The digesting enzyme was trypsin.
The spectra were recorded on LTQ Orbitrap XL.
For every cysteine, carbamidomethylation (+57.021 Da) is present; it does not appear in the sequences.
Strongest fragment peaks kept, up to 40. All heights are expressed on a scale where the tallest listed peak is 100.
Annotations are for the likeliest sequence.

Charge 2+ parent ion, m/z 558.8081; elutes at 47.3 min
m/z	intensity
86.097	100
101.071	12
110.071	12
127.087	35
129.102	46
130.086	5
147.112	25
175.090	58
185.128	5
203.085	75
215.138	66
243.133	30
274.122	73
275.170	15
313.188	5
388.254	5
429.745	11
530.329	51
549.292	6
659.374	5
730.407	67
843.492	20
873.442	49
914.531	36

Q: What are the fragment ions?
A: 86.097 Imm-L/I; 129.102 y1-H2O+; 130.086 y1-NH3+; 147.112 y1+; 175.090 a2+; 185.128 int(AL); 203.085 b2+; 274.122 b3+; 313.188 int(PSK); 530.329 y5+; 659.374 y6+; 730.407 y7+; 843.492 y8+; 914.531 y9+

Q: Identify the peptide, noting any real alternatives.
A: AMALAEPSKAK 99%

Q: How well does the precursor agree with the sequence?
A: Calculation gives m/z 558.8077, hence an error of +0.7 ppm.